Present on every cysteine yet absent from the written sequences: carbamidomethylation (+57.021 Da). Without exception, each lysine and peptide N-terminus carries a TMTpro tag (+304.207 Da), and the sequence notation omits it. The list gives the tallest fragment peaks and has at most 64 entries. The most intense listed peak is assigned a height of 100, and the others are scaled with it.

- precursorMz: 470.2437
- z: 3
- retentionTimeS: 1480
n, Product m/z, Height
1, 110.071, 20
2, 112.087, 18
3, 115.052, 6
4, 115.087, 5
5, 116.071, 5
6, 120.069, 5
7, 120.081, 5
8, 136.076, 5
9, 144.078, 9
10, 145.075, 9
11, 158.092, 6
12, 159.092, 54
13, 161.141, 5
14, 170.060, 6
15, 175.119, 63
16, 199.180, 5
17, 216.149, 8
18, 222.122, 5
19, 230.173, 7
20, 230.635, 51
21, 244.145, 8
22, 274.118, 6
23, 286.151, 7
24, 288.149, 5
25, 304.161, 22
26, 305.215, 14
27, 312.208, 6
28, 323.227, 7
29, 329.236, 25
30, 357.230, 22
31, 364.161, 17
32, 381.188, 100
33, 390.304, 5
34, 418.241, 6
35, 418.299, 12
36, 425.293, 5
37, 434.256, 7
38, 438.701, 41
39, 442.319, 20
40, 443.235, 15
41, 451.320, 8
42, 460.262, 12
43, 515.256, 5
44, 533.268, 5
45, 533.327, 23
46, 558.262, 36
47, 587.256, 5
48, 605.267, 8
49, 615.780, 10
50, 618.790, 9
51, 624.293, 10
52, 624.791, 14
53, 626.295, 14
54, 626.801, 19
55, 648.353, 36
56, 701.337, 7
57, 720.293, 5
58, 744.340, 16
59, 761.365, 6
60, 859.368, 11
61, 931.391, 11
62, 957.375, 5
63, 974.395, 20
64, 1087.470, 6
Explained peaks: 175.119 -> y1, 304.161 -> y2, 460.262 -> y3, 230.635 -> y3^2, 288.149 -> y4^2, 761.365 -> y5, 381.188 -> y5^2, 438.701 -> y6^2, 418.299 -> b1, 533.327 -> b2, 648.353 -> b3, 158.092 -> y1-NH3, 286.151 -> y2-H2O, 443.235 -> y3-NH3, 222.122 -> y3-NH3^2, 558.262 -> y4-NH3, 744.340 -> y5-NH3, 859.368 -> y6-NH3, 974.395 -> y7-NH3, 390.304 -> a1, 587.256 -> internal WDRE, 112.087 -> imm. R-NH3, 159.092 -> imm. W, 305.215 -> tag ion
Candidates:
1. LDDWDRER	almost certain
Formula: C54[13C]7H94N16[15N]2O20 | Calculated monoisotopic mass: 1407.7067 Da | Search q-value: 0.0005 | Protein: YLP motif-containing protein 1 (YLPM1, P49750) | Location: 1218-1225 | Protein's organism: Homo sapiens | Order taken from the database: none

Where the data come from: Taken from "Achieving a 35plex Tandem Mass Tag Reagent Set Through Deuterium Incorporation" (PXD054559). Material from Homo sapiens was analysed. The sample: material: cells. Digestion was done with trypsin. Note that fragmentation was by HCD.